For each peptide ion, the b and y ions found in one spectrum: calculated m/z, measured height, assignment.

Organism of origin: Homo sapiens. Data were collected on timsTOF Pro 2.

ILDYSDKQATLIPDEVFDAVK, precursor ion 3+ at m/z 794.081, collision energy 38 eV
246.181 [10] "y2"
432.245 [19] "y4"
482.243 [43] "b8++"
510.256 [100] "y9++"
517.761 [35] "b9++"
568.285 [43] "b10++"
579.314 [40] "y5"
592.298 [23] "b5"
623.340 [22] "y11++"
624.827 [72] "b11++"
678.382 [60] "y6"
707.325 [9] "b6"
807.425 [40] "y7"
835.420 [23] "b7"
922.452 [30] "y8"
1019.504 [40] "y9"
1034.515 [16] "b9"
1117.565 [8] "b20++"
1132.589 [9] "y10"
1135.563 [46] "b10"
1245.672 [32] "y11"
1248.647 [40] "b11"
1361.731 [24] "b12"

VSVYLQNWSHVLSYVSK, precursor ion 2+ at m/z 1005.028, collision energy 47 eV
234.145 [100] "y2"
286.176 [11] "b3"
449.239 [34] "b4"
496.277 [39] "y4"
562.324 [8] "b5"
583.309 [27] "y5"
690.382 [43] "b6"
696.393 [52] "y6"
795.461 [11] "y7"
804.425 [8] "b7"
932.520 [28] "y8"
990.504 [8] "b8"
1019.552 [18] "y9"
1077.536 [22] "b9"
1205.631 [8] "y10"
1214.595 [44] "b10"
1313.664 [10] "b11"
1319.674 [33] "y11"
1426.748 [18] "b12"
1447.733 [25] "y12"
1513.780 [18] "b13"
1560.817 [34] "y13"

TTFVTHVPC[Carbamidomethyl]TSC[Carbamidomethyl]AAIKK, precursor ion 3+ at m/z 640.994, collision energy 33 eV
275.208 [70] "y2"
344.177 [33] "b6++"
350.171 [100] "b3"
388.292 [66] "y3"
439.742 [22] "y8++"
449.239 [12] "b4"
459.329 [27] "y4"
530.366 [54] "y5"
568.284 [24] "y10++"
617.818 [72] "y11++"
686.347 [33] "y12++"
687.346 [42] "b6"
690.397 [24] "y6"
736.871 [37] "y13++"
777.429 [56] "y7"
786.405 [61] "y14++"
786.414 [23] "b7"
859.939 [31] "y15++"
878.476 [23] "y8"
1135.560 [60] "y10"
1234.628 [13] "y11"